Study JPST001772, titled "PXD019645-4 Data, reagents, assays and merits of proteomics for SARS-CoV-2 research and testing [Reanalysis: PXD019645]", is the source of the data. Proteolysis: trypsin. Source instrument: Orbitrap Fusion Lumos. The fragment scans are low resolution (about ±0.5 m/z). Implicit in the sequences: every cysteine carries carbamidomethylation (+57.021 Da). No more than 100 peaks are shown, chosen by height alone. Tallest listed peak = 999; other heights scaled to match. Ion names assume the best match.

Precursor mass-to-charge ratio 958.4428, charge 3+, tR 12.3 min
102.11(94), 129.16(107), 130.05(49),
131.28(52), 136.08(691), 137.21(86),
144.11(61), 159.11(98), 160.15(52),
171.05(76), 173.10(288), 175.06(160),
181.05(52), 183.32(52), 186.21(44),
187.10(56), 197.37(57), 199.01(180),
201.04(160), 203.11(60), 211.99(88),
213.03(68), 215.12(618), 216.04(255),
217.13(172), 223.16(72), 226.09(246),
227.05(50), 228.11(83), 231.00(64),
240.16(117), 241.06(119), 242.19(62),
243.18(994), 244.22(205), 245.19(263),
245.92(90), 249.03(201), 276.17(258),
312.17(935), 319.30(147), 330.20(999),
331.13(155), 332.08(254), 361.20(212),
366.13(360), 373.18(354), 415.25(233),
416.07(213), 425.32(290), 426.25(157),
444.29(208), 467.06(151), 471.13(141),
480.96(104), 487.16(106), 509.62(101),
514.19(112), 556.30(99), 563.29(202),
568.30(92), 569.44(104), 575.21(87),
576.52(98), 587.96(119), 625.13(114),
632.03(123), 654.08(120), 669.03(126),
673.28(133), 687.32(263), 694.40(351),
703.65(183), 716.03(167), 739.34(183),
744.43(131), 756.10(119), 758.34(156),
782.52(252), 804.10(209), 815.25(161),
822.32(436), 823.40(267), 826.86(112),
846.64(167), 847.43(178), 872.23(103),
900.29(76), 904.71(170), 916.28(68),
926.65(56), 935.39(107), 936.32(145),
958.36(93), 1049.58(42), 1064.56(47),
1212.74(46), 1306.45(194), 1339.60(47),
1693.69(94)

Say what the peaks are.
| m/z | ion |
|---|---|
| 175.06 | y(1) |
| 276.17 | y(2) |
| 563.29 | y(4) |
| 694.40 | y(5) |
| 822.32 | y(6) |
| 935.39 | y(7) |
| 654.08 | y(11)++ |
| 703.65 | y(12)++ |
| 739.34 | y(13)++ |
| 782.52 | y(14)++ |
| 904.71 | y(16)++ |
| 243.18 | b(2) |
| 330.20 | b(3) |
| 444.29 | y(3)-H2O |
| 312.17 | b(3)-H2O |
| 425.32 | b(4)-H2O |
| 804.10 | b(15)-H2O++ |
| 215.12 | a(2) |
| 415.25 | a(4) |
| 136.08 | imm. Y |
| 159.11 | imm. W |
| 823.40 | y(6) isotope |

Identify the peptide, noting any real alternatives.
LESLYSDEEDESAVGADKIQMTWTR
Probability: 0.99